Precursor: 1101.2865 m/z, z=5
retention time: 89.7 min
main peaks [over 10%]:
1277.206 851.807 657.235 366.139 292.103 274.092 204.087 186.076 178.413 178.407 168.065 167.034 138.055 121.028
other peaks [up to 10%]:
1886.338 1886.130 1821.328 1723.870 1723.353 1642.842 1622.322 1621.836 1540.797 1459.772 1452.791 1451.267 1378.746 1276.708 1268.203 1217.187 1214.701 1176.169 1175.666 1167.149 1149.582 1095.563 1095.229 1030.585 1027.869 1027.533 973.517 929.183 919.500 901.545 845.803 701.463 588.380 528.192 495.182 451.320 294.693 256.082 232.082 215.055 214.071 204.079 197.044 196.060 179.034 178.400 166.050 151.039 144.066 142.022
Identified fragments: HexNAc fragment 138.055; HexNAc fragment 144.066; HexNAc-2H2O 168.065; HexNAc-H2O 186.076; HexNAc 204.087; NeuAc-H2O 274.092; NeuAc 292.103; y2++ 294.693; HexHexNAc 366.139; y1 451.320; Hex2HexNAc 528.192; y2 588.380; HexHexNAcNeuAc 657.235; y3 701.463; Y1+++ 851.807; y5 901.545; Y2+++ 919.500; Y3+++ 973.517; Y4+++ 1027.533; Y4+++ iso1 1027.869; y6 1030.585; Y0++ 1175.666; Y0++ iso1 1176.169; y8 1214.701; Y1++ 1277.206; Y2++ 1378.746; Y3++ 1459.772; Y4++ 1540.797; Y5++ 1621.836
ID: (+304.21)-GLGFN(+3152.10)LTELAEAEIHK(+304.21)
How sure: 90%
Elemental formula: C214[13C]14H367N31[15N]4O118 | Explained intensity: 71% | Backbone bonds with an ion: 6 of 15 | Source protein: Alpha-1-antiproteinase (SERPINA1, P34955) | Protein's organism: Bos taurus | Measured neutral mass: 5501.396 Da | Residues whose order the peaks leave open: G1-E8, L9-A10, A12-E13

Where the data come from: Taxonomy: Homo sapiens. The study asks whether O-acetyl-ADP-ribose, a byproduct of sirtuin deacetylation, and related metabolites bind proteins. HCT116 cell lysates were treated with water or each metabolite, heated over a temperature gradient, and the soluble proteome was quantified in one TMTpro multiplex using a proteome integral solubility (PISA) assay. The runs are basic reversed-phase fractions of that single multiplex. Sample details: strain: HCT116; material: cell lysate; extract: soluble fraction after 48-58 °C heat gradient; multiplexed treatments: water control, O-acetyl-ADP-ribose, ADP-ribose, nicotinamide, NAD, AMP (1 mM each). Peptides were produced with trypsin as the protease. Instrument and fragmentation method: Orbitrap Fusion Lumos, HCD.